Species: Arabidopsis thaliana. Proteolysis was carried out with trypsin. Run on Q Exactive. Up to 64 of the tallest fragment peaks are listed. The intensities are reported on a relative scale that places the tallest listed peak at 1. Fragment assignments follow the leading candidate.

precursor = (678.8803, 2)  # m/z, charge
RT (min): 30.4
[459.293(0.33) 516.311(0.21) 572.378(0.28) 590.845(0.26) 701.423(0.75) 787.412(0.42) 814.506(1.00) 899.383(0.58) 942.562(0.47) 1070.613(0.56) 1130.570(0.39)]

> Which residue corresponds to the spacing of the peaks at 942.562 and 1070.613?
The gap equals 128.051 and corresponds to glutamine (Q), which has a residue mass of 128.059.

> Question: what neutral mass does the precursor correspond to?
1355.746 Da. Working: subtract the proton mass 1.00728 from the m/z, then multiply by 2.

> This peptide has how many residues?
12 residues long.

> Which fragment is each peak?
459.293	y4
572.378	y5
701.423	y6
814.506	y7
942.562	y8
1070.613	y9
590.845	y10-H2O²⁺

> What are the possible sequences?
{"GTQQQIELNVVK": 0.99}

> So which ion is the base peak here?
m/z 814.506 is labelled y7, which refers to the last 7 residues (IELNVVK), charge 1+.

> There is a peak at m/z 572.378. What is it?
The peak at m/z 572.378 is y5: the last 5 residues (LNVVK), charge 1+.